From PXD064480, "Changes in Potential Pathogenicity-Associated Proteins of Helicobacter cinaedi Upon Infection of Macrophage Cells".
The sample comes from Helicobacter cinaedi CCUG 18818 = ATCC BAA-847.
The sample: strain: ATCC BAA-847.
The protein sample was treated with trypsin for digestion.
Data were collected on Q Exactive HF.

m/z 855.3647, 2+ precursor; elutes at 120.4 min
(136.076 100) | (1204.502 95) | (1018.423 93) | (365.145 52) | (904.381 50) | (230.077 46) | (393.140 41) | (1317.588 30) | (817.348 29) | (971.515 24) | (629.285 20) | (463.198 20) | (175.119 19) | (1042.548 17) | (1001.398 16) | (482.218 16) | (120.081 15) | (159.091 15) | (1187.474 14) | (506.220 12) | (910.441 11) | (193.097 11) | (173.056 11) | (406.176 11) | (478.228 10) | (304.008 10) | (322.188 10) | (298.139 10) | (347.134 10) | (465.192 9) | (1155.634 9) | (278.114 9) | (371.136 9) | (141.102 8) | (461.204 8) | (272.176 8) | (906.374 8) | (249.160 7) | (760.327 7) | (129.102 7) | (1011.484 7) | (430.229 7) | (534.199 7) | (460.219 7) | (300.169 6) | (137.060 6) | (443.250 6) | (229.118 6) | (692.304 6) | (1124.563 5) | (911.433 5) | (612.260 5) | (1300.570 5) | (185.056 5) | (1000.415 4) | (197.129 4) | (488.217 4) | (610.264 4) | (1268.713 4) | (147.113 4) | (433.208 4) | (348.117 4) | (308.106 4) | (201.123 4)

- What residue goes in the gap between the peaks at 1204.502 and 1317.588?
  Peak-to-peak difference 113.086; matches leucine or isoleucine (L/I), residue mass 113.084.

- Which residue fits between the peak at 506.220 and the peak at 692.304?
  Between the peaks lies a gap of 186.084, matching tryptophan (W), for which the residue mass is 186.079.

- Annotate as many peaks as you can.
  y1 +R at 175.119; y2 +F at 322.188; y3 +C(cam) at 482.218; y4 +F at 629.285; y5 +M at 760.327; y6 +G at 817.348; y7 +S at 904.381; y8 +N at 1018.423; y9 +W at 1204.502; y10 +L at 1317.588; b2 +DG at 173.056; b3 +G at 230.077; b4 +Y at 393.140; b5 +L at 506.220; b6 +W at 692.304; y3-NH3 at 465.192; y4-NH3 at 612.260; y8-H2O at 1000.415; y8-NH3 at 1001.398; y9-NH3 at 1187.474; y10-NH3 at 1300.570; b5-H2O at 488.217; a4 at 365.145; a5 at 478.228; internal LW-CO at 272.176; internal GGY at 278.114; internal LW at 300.169; internal FC(cam) at 308.106; imm(F) at 120.081; imm(Y) at 136.076; imm(W) at 159.091

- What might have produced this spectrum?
  1) DGGYLWNSGMFC(cam)FR [0.99]

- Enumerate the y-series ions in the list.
  y1, y2, y3, y4, y5, y6, y7, y8, y9 and y10.